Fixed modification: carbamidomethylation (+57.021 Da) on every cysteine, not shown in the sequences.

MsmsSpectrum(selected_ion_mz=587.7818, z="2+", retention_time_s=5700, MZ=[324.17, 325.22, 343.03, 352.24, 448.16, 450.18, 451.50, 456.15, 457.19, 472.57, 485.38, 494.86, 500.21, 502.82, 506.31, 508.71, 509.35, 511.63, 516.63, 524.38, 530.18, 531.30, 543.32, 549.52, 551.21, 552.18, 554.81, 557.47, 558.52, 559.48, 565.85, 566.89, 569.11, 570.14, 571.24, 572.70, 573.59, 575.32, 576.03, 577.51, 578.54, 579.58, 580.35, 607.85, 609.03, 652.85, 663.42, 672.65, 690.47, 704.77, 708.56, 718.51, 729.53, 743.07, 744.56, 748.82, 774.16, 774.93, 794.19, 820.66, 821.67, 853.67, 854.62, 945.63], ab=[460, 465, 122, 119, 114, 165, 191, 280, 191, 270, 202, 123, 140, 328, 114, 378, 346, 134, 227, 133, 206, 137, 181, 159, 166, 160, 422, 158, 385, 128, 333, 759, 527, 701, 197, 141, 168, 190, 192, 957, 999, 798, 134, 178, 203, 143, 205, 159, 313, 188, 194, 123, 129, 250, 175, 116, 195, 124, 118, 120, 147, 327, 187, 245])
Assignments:
577.51 y4
853.67 y6
690.47 y5
485.38 b4
854.62 y6 isotope
Best hit: ASYYIECIR 99%
Mods: only the fixed ones
Theoretical neutral mass: 1173.5488 Da
Intensity explained: 12%
Cleavages seen: 3 of 8
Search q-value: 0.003
Neutral mass: 1173.549 Da
Termini: one end was not made by the enzyme
Order taken from the database: A1-Y3, E6-R9

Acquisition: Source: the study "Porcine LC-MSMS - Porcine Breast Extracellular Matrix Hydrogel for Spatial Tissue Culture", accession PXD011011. The specimen is from Sus scrofa domesticus. The sample: material: decellularized breast fatty tissue extracellular matrix. The digesting enzyme was trypsin. MS instrument: LTQ Orbitrap Elite. Expect fragment mass errors of up to 0.5 m/z.